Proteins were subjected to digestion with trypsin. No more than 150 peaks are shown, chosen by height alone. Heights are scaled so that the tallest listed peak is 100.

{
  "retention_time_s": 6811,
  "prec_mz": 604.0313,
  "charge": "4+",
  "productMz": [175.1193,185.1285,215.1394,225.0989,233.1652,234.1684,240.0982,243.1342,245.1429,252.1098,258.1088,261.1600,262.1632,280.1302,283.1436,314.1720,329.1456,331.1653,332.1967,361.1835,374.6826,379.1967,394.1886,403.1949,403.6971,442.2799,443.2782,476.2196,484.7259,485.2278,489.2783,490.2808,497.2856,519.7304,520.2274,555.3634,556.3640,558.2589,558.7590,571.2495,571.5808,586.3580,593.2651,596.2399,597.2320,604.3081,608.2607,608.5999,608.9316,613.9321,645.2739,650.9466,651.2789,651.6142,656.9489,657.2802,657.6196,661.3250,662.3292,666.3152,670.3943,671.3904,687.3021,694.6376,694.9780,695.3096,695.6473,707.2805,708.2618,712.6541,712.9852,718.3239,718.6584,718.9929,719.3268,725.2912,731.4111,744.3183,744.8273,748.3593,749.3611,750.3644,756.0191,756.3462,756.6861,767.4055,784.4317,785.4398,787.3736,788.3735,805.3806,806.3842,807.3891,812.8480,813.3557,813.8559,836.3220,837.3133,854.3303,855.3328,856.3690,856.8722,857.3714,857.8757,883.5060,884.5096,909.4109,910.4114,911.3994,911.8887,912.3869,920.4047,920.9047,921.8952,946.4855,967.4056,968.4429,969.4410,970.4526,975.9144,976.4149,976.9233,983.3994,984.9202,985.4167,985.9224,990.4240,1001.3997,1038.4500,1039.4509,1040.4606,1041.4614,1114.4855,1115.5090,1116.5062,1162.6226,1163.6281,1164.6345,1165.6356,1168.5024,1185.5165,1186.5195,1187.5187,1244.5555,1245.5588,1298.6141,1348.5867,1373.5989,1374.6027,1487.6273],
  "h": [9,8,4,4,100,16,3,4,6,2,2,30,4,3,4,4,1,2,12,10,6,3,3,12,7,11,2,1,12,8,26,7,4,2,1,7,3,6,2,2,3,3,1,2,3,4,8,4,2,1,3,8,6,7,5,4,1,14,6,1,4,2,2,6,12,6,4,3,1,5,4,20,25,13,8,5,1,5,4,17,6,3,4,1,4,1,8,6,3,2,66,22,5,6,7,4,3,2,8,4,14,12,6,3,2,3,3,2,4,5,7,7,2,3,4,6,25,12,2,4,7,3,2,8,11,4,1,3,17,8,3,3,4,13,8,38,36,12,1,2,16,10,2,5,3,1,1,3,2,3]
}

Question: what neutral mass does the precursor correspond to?
2412.096 Da, found by subtracting 1.00728 from the m/z and multiplying the difference by 4.

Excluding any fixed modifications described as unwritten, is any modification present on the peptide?
Nope.

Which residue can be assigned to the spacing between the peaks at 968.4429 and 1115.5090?
Gap of 147.0661 observed, consistent with residue mass 147.0684 for phenylalanine (F).

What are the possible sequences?
FLALEQSHNEEFYGSGDKGER
Probability: 0.99
Other contenders: none in contention

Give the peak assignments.
175.1193 = y1; 361.1835 = y3; 489.2783 = y4; 245.1429 = y4++; 661.3250 = y6; 331.1653 = y6++; 748.3593 = y7; 374.6826 = y7++; 805.3806 = y8; 403.1949 = y8++; 968.4429 = y9; 484.7259 = y9++; 1115.5090 = y10; 558.2589 = y10++; 1244.5555 = y11; 1373.5989 = y12; 687.3021 = y12++; 744.3183 = y13++; 812.8480 = y14++; 856.3690 = y15++; 571.2495 = y15+++; 920.4047 = y16++; 613.9321 = y16+++; 984.9202 = y17++; 656.9489 = y17+++; 1041.4614 = y18++; 694.6376 = y18+++; 718.3239 = y19+++; 756.0191 = y20+++; 261.1600 = b2; 332.1967 = b3; 787.3736 = y8-H2O; 394.1886 = y8-H2O++; 911.3994 = y16-H2O++; 911.8887 = y16-NH3++; 975.9144 = y17-H2O++; 976.4149 = y17-NH3++; 233.1652 = a2; 185.1285 = internal LA; 215.1394 = internal LE-CO; 225.0989 = internal SH; 240.0982 = internal EQ-H2O; 243.1342 = internal LE; 252.1098 = internal HN; 258.1088 = internal EQ; 314.1720 = internal ALE; 234.1684 = a2 isotope; 262.1632 = b2 isotope; 403.6971 = y8++ isotope; 485.2278 = y9++ isotope; 490.2808 = y4 isotope; 558.7590 = y10++ isotope; 571.5808 = y15+++ isotope; 657.2802 = y17+++ isotope; 657.6196 = y17+++ 2nd isotope; 662.3292 = y6 isotope; 694.9780 = y18+++ isotope; 695.3096 = y18+++ 2nd isotope; 695.6473 = y18+++ 3rd isotope; 718.6584 = y19+++ isotope; 718.9929 = y19+++ 2nd isotope; 719.3268 = y19+++ 3rd isotope; 749.3611 = y7 isotope; 750.3644 = y7 2nd isotope; 788.3735 = y8-H2O isotope; 806.3842 = y8 isotope; 807.3891 = y8 2nd isotope; 813.3557 = y14++ isotope; 813.8559 = y14++ 2nd isotope; 856.8722 = y15++ isotope; 857.3714 = y15++ 2nd isotope; 857.8757 = y15++ 3rd isotope; 912.3869 = y16-NH3++ isotope; 920.9047 = y16++ isotope; 969.4410 = y9 isotope; 970.4526 = y9 2nd isotope; 976.9233 = y17-NH3++ isotope; 985.4167 = y17++ isotope; 985.9224 = y17++ 2nd isotope; 1116.5062 = y10 isotope; 1245.5588 = y11 isotope; 1374.6027 = y12 isotope

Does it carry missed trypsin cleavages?
1, C-terminal to K18.

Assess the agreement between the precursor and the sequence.
Theory gives m/z 604.0318; the error is then -0.9 ppm.

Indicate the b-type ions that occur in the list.
b2 and b3.

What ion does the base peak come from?
Identity of m/z 233.1652: a2 - the first 2 residues (FL), charge 1+, minus CO.